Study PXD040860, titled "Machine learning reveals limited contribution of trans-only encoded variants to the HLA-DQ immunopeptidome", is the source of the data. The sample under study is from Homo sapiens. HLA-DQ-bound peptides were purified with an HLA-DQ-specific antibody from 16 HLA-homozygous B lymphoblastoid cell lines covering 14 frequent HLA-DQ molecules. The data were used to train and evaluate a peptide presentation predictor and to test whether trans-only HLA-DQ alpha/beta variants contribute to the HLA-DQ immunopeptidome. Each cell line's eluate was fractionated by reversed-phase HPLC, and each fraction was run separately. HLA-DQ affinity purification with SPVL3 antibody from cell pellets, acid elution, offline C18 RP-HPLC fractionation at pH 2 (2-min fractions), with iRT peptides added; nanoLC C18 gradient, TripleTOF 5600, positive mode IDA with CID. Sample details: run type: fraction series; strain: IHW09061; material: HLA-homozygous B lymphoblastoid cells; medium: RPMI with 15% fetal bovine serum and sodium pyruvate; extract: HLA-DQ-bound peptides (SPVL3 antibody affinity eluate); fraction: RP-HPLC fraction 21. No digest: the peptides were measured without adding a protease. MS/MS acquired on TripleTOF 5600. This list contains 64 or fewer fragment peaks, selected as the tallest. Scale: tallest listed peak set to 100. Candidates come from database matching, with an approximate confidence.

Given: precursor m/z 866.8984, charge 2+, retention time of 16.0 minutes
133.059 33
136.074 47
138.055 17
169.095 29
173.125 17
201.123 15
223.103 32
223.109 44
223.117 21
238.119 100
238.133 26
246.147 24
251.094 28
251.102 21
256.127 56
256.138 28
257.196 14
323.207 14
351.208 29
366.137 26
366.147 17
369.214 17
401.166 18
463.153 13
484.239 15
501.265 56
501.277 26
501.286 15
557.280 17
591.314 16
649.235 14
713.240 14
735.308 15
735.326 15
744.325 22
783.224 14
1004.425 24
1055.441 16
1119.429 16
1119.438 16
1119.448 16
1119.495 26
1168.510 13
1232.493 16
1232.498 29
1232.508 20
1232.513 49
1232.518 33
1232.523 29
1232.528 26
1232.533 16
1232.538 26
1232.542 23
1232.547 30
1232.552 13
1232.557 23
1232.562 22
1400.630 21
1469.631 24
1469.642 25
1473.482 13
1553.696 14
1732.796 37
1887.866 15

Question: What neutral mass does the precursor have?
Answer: It comes to 1731.782 Da, via (m/z − 1.00728) × 2.

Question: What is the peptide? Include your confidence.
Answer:
- SYDEM[+15.9949]AKYDLPASIN - 0.99

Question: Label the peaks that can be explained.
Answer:
y1: 133.059
y2: 246.147
y5: 501.265
b2: 251.102
b3: 366.137
b6: 713.240
b8: 1004.425
b9: 1119.429
b10: 1232.513
b12: 1400.630
b13++: 744.325
y5-NH3: 484.239
b9-CH4SO: 1055.441
b10-CH4SO: 1168.510
b13-H2O: 1469.631
b13-H2O++: 735.308
a2: 223.109
int. PAS-H2O: 238.119
int. PAS: 256.127
int. LPAS: 369.214
int. DEM[+15.9949]A: 463.153
immonium Y: 136.074

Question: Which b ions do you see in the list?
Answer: b2, b3, b6, b8, b9, b10, b12 and b13.

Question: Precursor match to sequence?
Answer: The error is +9.3 ppm relative to the theoretical m/z of 866.8904.

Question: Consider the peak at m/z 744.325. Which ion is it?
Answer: The m/z 744.325 peak is b13++, meaning the first 13 residues (SYDEMAKYDLPAS), charge 2+.